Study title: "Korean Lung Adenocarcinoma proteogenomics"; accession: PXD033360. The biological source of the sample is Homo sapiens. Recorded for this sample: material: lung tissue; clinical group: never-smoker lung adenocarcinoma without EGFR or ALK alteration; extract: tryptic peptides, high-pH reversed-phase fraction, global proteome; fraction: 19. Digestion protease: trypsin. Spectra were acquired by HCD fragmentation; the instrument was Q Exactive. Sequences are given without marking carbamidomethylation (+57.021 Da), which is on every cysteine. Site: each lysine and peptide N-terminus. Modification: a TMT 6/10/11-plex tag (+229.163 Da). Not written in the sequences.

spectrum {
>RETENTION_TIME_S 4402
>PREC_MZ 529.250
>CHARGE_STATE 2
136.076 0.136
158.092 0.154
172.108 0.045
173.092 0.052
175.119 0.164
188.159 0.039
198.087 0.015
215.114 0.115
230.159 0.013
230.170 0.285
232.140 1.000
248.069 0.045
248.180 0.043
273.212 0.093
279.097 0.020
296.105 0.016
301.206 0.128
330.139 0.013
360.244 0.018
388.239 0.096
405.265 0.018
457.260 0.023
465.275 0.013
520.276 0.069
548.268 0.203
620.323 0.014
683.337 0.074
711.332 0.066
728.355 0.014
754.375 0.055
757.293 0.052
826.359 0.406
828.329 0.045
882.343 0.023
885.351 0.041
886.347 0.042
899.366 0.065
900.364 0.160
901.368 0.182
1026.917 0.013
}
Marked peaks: y1 = 175.119 | y2 = 232.140 | y6 = 757.293 | b1 = 301.206 | b2 = 388.239 | b3 = 548.268 | b4 = 711.332 | b5 = 826.359 | y1-NH3 = 158.092 | y2-NH3 = 215.114 | y3-NH3 = 330.139 | a1 = 273.212 | a2 = 360.244 | a3 = 520.276 | a4 = 683.337 | int. SC = 248.069 | int. YD = 279.097 | imm Y = 136.076 | tag ion = 230.170
Ranked matches:
1) ASCYDGR | 99%
PTMs: only the fixed ones
Theoretical neutral mass: 1056.4861 Da
Cleavages seen: 6 of 6
Taxon: Homo sapiens